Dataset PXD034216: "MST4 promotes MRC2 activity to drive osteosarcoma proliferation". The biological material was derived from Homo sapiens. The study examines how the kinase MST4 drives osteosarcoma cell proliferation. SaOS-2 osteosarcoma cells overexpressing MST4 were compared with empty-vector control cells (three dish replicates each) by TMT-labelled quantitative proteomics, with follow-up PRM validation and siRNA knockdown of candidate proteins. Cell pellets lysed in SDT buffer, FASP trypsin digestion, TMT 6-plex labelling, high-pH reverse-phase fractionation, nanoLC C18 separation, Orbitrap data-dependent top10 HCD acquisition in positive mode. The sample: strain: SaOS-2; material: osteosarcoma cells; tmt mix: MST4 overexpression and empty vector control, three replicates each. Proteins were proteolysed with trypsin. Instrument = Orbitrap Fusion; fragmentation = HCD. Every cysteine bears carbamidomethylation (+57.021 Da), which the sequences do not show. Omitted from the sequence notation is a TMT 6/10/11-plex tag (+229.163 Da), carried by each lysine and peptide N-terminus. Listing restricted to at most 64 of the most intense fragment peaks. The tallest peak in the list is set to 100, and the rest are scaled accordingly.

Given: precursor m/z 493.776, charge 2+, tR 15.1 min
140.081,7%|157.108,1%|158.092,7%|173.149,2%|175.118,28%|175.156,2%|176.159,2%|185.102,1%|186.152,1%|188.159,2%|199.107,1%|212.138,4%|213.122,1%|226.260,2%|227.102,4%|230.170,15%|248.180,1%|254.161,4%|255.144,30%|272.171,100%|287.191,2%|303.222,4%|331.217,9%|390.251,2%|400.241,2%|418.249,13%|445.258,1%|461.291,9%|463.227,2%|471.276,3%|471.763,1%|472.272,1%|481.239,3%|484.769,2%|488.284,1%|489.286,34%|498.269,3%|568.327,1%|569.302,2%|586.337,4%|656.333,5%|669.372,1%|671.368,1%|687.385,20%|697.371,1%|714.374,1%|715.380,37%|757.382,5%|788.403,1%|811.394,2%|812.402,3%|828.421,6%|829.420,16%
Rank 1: TSAPEPR
Confidence: 0.99
Elemental formula: C39[13C]4H72N11[15N]O14 | Calculated mass: 985.5395 Da | Explained intensity: 83% | Backbone bonds with an ion: 6 of 6 | Organism: Homo sapiens | Measured neutral mass: 985.537 Da | Order not shown by the fragments: none
Assigned peaks:
140.081,7% ?|157.108,1% y1-H2O|158.092,7% y1-NH3|173.149,2% ?|175.118,28% y1|175.156,2% ?|176.159,2% ?|185.102,1% ?|186.152,1% ?|188.159,2% ?|199.107,1% int. PE-CO|212.138,4% ?|213.122,1% ?|226.260,2% ?|227.102,4% int. PE|230.170,15% intact tag|248.180,1% ?|254.161,4% y2-H2O|255.144,30% y2-NH3|272.171,100% y2|287.191,2% ?|303.222,4% a1|331.217,9% b1|390.251,2% a2|400.241,2% b2-H2O|418.249,13% b2|445.258,1% ?|461.291,9% a3|463.227,2% ?|471.276,3% b3-H2O|471.763,1% ?|472.272,1% ?|481.239,3% y4-NH3|484.769,2% prec-H2O++|488.284,1% ?|489.286,34% b3|498.269,3% y4|568.327,1% b4-H2O|569.302,2% y5|586.337,4% b4|656.333,5% y6|669.372,1% ?|671.368,1% ?|687.385,20% a5|697.371,1% b5-H2O|714.374,1% ?|715.380,37% b5|757.382,5% ?|788.403,1% ?|811.394,2% ?|812.402,3% ?|828.421,6% ?|829.420,16% ?